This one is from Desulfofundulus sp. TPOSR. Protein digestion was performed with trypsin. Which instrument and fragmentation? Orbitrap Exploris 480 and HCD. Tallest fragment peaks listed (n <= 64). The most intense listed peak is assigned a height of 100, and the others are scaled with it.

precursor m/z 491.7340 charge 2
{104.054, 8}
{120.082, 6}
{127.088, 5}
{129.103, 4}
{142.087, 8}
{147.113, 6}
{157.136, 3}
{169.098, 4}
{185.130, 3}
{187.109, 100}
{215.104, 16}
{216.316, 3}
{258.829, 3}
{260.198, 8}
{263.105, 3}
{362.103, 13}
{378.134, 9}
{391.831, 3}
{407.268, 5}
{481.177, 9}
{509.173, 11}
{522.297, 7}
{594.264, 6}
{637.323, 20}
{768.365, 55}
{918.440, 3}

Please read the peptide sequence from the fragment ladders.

The uncharged mass of the precursor at m/z 491.7340 (2+) is 981.453 Da.

We read the y series from the C-terminus, starting from water plus a proton (19.018):
y1 147.113: +128.095 = K
y2 260.198: +113.085 = L/I
y3 407.268: +147.070 = F
y4 522.297: +115.029 = D
y5 637.323: +115.026 = D
y6 768.365: +131.042 = M
From the last y ion to the intact peptide (MH+): 214.10 = a mass that would fit D + V

Putting the steps together: [214.10 Da]MDDFLK. This is not a full sequence. Mass does not tell L from I, so L stands for either.

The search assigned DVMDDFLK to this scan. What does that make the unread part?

- DV: calculated 214.095, observed 214.10
Whole peptide: calculated 981.448 Da, measured 981.453.

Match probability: 99%
Assignments: 147.113 [y(1)], 260.198 [y(2)], 407.268 [y(3)], 522.297 [y(4)], 637.323 [y(5)], 768.365 [y(6)], 215.104 [b(2)], 129.103 [y(1)-H2O], 187.109 [a(2)], 263.105 [DF internal], 362.103 [MDD internal], 378.134 [DDF internal], 509.173 [MDDF internal], 104.054 [imm(M)], 120.082 [imm(F)]